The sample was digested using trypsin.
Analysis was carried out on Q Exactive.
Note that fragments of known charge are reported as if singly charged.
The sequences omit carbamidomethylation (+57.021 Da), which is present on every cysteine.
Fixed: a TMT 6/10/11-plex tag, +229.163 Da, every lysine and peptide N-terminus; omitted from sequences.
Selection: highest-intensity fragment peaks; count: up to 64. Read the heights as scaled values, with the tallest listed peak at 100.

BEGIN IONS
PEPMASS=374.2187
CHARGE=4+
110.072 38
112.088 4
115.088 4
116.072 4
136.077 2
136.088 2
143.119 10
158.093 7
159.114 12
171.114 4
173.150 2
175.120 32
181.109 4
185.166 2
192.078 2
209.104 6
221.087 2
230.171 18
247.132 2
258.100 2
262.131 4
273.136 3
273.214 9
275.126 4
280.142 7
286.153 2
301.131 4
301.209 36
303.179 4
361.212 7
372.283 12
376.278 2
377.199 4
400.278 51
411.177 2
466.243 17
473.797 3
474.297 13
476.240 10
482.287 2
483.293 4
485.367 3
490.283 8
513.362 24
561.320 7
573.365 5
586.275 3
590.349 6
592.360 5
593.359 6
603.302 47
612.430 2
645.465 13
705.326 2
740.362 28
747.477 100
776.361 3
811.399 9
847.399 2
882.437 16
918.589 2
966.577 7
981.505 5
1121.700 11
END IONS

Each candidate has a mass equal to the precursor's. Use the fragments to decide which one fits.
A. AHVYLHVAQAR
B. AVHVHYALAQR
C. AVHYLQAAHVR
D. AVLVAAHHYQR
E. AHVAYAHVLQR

D. Matches among the b and y ions: 2 for A, 4 for B, 4 for C, 12 for D and 3 for E.

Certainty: 99%
Fragment matches: 110.072 is imm H, 112.088 is imm R-NH3, 136.077 is imm Y, 143.119 is int VA-CO, 158.093 is y1-NH3, 171.114 is int VA, 175.120 is y1, 181.109 is int AH-CO, 209.104 is int AH, 230.171 is cleaved tag, 247.132 is int HH-CO, 273.136 is int HY-CO, 273.214 is a1, 275.126 is int HH, 280.142 is int AAH, 286.153 is y2-NH3, 301.131 is int HY, 301.209 is b1, 303.179 is y2, 372.283 is a2, 400.278 is b2, 466.243 is y3, 485.367 is a3, 513.362 is b3, 586.275 is y4-NH3, 603.302 is y4, 612.430 is b4, 740.362 is y5, 811.399 is y6, 882.437 is y7, 981.505 is y8